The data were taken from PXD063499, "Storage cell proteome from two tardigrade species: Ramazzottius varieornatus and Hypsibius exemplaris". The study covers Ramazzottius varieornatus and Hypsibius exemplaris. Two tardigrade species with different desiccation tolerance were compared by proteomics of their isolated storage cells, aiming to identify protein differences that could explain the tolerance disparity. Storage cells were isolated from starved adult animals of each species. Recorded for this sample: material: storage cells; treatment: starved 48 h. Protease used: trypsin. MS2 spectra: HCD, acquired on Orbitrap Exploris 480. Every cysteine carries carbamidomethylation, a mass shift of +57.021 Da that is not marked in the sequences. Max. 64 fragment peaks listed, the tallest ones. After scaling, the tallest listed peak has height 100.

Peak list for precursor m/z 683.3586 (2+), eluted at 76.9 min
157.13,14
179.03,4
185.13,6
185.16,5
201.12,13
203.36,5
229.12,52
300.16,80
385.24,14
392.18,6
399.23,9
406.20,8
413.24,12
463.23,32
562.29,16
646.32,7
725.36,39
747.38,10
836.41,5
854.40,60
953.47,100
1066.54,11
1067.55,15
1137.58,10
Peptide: LDAIVEYVGSGSR
Match probability: 0.90
Modifications: none | Theoretical neutral mass: 1364.6936 Da | Mass error: +6.6 ppm | Share of listed intensity explained: 89% | Species: Ramazzottius varieornatus
Assignments:
AI-CO internal	157.13
AI internal	185.13
a2	201.12
b2	229.12
b3	300.16
a4	385.24
VEY internal	392.18
y4	406.20
b4	413.24
y5	463.23
y6	562.29
y7	725.36
y8	854.40
y9	953.47
y10	1066.54
y11	1137.58